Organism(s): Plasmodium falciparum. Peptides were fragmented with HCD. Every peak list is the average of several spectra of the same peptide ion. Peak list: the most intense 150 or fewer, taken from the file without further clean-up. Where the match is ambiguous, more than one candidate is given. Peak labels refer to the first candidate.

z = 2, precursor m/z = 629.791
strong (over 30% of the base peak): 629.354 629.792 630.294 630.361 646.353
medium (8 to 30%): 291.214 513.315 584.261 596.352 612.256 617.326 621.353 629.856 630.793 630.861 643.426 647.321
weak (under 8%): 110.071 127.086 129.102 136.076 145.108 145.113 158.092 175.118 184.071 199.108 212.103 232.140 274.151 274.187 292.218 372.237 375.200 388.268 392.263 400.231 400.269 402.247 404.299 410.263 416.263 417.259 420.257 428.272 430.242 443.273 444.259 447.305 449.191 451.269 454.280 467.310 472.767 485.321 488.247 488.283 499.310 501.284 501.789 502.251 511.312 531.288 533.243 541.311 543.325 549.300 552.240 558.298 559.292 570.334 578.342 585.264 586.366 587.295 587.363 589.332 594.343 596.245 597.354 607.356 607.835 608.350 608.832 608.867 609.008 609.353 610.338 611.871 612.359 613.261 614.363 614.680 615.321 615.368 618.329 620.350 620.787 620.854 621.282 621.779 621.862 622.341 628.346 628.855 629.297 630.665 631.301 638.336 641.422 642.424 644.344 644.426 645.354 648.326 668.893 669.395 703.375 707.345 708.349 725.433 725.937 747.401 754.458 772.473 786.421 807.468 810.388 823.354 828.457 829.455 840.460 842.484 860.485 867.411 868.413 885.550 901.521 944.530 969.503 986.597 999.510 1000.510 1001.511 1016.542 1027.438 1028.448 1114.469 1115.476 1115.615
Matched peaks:
  136.076 Imm-Y
  145.108 whole tag
  158.092 y1-17
  175.118 y1
  232.140 b1
  449.191 b3
  533.243 y4-17
  584.261 a4
  585.264 a4+i
  612.256 b4
  613.261 b4+i
  620.787 precursor-18(2+)
  621.282 precursor-17(2+)
  621.779 precursor-17(2+)+i
  629.792 precursor(2+)
  630.294 precursor(2+)+i
  630.793 precursor(2+)+2i
  631.301 precursor(2+)+3i
  647.321 y5
  648.326 y5+i
  810.388 y6
  823.354 b6
  867.411 y7
  868.413 y7+i
  1027.438 y8
  1028.448 y8+i
Peptide candidates:
1. [+144.1021]-SC[+57.0215]GYPNFNR (90%)
Elemental formula: C51[13C]3H79N16[15N]O16S
Stretches of unproven order: P5-N6, F7-N8